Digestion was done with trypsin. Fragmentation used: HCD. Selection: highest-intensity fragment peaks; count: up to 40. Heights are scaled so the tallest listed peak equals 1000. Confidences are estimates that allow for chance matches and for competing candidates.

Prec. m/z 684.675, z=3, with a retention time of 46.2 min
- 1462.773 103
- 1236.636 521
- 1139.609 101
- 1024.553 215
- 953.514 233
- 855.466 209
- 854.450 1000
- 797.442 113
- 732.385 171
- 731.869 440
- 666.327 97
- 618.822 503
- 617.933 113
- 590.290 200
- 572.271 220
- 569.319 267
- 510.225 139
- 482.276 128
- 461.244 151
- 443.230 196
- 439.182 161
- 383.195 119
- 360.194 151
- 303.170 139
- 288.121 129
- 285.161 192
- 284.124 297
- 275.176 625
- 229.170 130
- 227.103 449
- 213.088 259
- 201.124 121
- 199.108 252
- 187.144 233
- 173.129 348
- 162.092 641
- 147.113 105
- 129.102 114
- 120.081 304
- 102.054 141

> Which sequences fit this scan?
[Acetyl]-FLGTEPEPDAVGLDSGHIR (very strong, 99%)

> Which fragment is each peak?
* 482.276 = y4
* 569.319 = y5
* 285.161 = y5++
* 797.442 = y7
* 854.450 = y8
* 953.514 = y9
* 1024.553 = y10
* 1236.636 = y12
* 618.822 = y12++
* 731.869 = y14++
* 303.170 = b2
* 360.194 = b3
* 461.244 = b4
* 590.290 = b5
* 666.327 = y6-H2O
* 443.230 = b4-H2O
* 572.271 = b5-H2O
* 162.092 = a1
* 275.176 = a2
* 199.108 = internal-EP-CO
* 213.088 = internal-PD
* 227.103 = internal-EP
* 284.124 = internal-PDA
* 288.121 = internal-GTE
* 383.195 = internal-PDAV
* 439.182 = internal-PEPD
* 510.225 = internal-PEPDA
* 102.054 = Imm-E
* 120.081 = Imm-F